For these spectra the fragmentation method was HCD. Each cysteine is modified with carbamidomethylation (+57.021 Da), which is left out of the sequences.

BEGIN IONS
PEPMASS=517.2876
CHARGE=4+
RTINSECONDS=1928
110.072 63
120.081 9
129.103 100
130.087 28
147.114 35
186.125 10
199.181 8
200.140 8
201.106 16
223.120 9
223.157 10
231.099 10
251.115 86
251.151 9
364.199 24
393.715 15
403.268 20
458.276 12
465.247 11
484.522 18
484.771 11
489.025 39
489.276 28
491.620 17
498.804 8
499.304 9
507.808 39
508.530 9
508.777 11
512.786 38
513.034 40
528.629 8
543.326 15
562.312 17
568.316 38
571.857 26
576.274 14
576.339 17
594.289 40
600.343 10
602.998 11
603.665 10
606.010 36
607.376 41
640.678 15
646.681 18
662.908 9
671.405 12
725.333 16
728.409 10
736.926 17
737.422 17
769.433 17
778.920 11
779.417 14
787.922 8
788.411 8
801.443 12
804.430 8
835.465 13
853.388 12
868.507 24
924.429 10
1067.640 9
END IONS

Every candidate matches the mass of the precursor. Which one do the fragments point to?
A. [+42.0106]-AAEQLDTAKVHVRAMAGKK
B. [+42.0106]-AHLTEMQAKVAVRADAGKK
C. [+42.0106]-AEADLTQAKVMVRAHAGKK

B, namely [+42.0106]-AHLTEMQAKVAVRADAGKK. A count of matched b and y ions gives 3 for A, 20 for B and 3 for C.

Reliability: secure
What each peak is:
ion	m/z
y1-H2O+	129.103
b2+	251.115
immonium H	110.072
y12++	607.376
b5+	594.289
p-NH3++++	513.034
y18++++	489.025
y10++	507.808
y16+++	568.316
p-H2O++++	512.786
y17+++	606.010
y1+	147.114
y1-NH3+	130.087
y18++++ 13C	489.276
y11++	571.857
b3+	364.199
y4+	403.268
y14++ 13C	737.422
y14++	736.926
y14+++	491.620
b6+	725.333
b18+++	640.678
b7+	853.388
y15++	801.443
y13++	671.405
y9++	458.276
b4+	465.247
int(HL-CO)	223.157
y7-NH3+	728.409
int(GK)	186.125
int(TE)	231.099
b8+	924.429
y10-H2O++ 13C	499.304
a2+	223.120
int(HL)	251.151
y10-H2O++	498.804
int(AK)	200.140